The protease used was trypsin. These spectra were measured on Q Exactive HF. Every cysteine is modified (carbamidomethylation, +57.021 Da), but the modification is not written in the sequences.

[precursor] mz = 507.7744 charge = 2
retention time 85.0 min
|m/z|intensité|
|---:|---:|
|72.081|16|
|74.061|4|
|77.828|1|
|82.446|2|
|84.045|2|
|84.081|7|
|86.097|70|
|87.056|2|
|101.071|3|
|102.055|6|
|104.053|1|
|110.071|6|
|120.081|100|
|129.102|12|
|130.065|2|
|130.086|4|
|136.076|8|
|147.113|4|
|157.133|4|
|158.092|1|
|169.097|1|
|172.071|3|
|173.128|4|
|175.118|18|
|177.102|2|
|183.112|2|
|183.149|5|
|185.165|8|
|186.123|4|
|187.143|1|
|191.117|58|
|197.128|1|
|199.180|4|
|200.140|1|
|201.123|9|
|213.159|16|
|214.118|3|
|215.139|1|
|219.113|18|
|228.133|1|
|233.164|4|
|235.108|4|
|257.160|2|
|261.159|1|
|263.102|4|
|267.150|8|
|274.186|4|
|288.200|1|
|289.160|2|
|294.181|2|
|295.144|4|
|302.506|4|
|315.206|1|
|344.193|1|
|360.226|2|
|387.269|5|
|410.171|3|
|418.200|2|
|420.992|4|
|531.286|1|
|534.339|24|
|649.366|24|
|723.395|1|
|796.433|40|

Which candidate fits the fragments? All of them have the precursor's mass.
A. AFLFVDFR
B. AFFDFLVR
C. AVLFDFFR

Choice B (AFFDFLVR).

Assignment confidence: 0.99
Fragment matches:
72.081  immonium V
86.097  immonium L/I
120.081  immonium F
158.092  y1-NH3
175.118  y1
185.165  LV-CO internal
191.117  a2
213.159  LV internal
219.113  b2
233.164  FL-CO internal
235.108  FD-CO internal
257.160  y2-NH3
261.159  FL internal
263.102  FD internal
267.150  FF-CO internal
274.186  y2
295.144  FF internal
360.226  FLV internal
387.269  y3
410.171  FFD internal
534.339  y4
649.366  y5
796.433  y6